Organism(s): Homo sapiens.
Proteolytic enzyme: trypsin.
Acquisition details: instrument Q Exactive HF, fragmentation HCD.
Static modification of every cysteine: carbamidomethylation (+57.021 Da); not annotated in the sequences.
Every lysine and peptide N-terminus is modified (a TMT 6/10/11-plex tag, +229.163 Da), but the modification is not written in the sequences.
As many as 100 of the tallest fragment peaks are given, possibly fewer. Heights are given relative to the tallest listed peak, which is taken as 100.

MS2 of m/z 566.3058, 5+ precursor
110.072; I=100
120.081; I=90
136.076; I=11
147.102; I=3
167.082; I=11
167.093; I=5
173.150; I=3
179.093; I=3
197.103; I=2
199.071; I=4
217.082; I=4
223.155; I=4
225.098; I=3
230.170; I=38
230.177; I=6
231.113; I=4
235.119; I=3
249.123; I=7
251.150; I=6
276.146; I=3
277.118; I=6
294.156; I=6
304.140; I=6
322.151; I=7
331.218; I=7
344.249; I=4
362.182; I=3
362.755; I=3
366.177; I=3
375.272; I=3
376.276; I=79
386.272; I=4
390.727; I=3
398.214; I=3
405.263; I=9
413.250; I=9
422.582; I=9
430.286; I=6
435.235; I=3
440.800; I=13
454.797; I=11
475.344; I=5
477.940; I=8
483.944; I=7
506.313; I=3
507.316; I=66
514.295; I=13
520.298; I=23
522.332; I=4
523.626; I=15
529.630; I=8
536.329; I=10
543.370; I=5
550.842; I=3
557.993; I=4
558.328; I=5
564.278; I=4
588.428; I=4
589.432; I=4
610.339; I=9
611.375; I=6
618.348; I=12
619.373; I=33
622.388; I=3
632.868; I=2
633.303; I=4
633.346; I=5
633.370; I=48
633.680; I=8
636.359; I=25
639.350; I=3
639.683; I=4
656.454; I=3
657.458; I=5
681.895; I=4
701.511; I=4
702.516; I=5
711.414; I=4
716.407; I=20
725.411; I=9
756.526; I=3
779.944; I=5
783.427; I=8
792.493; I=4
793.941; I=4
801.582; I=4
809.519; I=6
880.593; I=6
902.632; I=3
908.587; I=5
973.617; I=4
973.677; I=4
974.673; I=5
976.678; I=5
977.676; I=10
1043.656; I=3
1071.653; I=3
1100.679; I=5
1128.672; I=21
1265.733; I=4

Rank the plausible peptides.
1. RPVGIGVYGHPSHLESEFEMK	0.99

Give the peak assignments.
- 110.072: immonium H
- 120.081: immonium F
- 136.076: immonium Y
- 197.103: internal SH-CO
- 199.071: internal ES-H2O
- 217.082: internal ES
- 223.155: internal HL-CO
- 225.098: internal SH
- 230.170: cleaved tag
- 235.119: internal HP
- 249.123: internal EF-CO
- 251.150: internal HL
- 277.118: internal EF
- 304.140: internal HPS-H2O
- 322.151: internal HPS
- 376.276: y1
- 386.272: b1
- 405.263: b6 2+
- 422.582: b10 3+
- 435.235: internal PSHL
- 454.797: b7 2+
- 483.944: b12 3+
- 507.316: y2
- 529.630: b13 3+
- 536.329: b8 2+
- 564.278: internal PSHLE
- 610.339: b15 3+
- 618.348: y3-H2O
- 622.388: b4-NH3
- 633.370: b10 2+
- 636.359: y3
- 639.350: b16 3+
- 639.683: b16 3+ M+1
- 681.895: b11 2+
- 716.407: b12-H2O 2+
- 725.411: b12 2+
- 783.427: y4
- 792.493: b6-NH3
- 793.941: b13 2+
- 809.519: b6
- 880.593: a7
- 908.587: b7
- 1043.656: a8
- 1071.653: b8
- 1100.679: a9
- 1128.672: b9
- 1265.733: b10